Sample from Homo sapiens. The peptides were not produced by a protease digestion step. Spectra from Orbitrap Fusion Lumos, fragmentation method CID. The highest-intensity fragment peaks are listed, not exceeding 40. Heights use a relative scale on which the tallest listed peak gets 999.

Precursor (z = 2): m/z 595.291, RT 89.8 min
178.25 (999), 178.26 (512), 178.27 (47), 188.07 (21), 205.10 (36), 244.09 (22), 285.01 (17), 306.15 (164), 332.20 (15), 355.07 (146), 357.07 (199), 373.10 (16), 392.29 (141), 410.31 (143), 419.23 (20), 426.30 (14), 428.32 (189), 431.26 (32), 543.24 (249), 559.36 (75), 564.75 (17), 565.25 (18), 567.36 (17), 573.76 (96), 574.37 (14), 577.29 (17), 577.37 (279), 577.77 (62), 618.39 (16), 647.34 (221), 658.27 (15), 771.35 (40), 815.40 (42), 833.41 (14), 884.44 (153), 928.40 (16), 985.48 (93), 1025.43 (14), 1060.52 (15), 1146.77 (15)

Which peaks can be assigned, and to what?
ion	m/z
b5	543.24
y5	647.34
y2	306.15
b8	884.44
b9	985.48
y7-H2O	815.40
b7	771.35
y1	205.10
b2	244.09
y3	419.23
b6	658.27
y7	833.41

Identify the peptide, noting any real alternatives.
- DQIGEDLLTW [0.99]

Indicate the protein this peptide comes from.
Rho guanine nucleotide exchange factor 12 (ARHGEF12, Q9NZN5), residues 862 to 871.